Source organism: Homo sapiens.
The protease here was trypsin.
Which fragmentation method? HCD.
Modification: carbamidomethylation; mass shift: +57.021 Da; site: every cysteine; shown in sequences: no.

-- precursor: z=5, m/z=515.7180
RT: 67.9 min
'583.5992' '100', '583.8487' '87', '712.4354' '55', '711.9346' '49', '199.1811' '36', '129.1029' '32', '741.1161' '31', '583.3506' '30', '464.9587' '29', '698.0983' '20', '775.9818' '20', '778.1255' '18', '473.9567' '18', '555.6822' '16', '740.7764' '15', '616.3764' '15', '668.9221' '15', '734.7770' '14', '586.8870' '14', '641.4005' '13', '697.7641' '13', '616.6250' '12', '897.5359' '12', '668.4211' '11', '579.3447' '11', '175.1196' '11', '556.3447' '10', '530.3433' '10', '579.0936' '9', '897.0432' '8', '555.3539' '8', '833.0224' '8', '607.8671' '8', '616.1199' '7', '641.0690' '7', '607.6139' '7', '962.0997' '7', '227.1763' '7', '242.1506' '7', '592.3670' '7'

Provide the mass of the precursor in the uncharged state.
Take the m/z, subtract 1.00728, multiply what remains by 5, and you get 2573.554 Da.

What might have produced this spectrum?
LLQEAVKEIKSYLKRIFQLVR (confidence 0.99)

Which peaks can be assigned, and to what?
175.12 [y1] | 199.18 [a2] | 227.18 [b2] | 530.34 [y8^2+] | 555.35 [y13^3+] | 586.89 [y9^2+] | 641.07 [y15^3+] | 641.40 [y15^3+ iso1] | 668.42 [y10^2+] | 668.92 [y10^2+ iso1] | 697.76 [y17^3+] | 698.10 [y17^3+ iso1] | 711.93 [y11^2+] | 712.44 [y11^2+ iso1] | 740.78 [y18^3+] | 741.12 [y18^3+ iso1] | 775.98 [y12^2+] | 897.04 [y14^2+]

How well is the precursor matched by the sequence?
A theoretical m/z of 515.7157 puts the error at +4.5 ppm.

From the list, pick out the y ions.
y1, y8, y9, y10, y11, y12, y13, y14, y15, y17 and y18.